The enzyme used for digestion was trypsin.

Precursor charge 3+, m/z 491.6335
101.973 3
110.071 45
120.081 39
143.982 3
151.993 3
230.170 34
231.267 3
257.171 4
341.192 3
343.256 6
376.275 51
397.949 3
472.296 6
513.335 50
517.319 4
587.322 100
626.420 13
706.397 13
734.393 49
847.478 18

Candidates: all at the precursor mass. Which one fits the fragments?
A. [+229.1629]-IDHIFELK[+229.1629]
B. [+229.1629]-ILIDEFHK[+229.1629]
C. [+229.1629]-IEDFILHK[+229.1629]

C
b and y ions that find a matching peak: 2 for A, 4 for B and 9 for C.

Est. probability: 99%
Interpreted peaks:
- b3, 587.32
- y1, 376.28
- y2, 513.34
- b4, 734.39
- imm H, 110.07
- imm F, 120.08
- intact tag, 230.17
- b5, 847.48
- y3, 626.42
- a4, 706.40
- b2, 472.30
- b1, 343.26
- y2^2, 257.17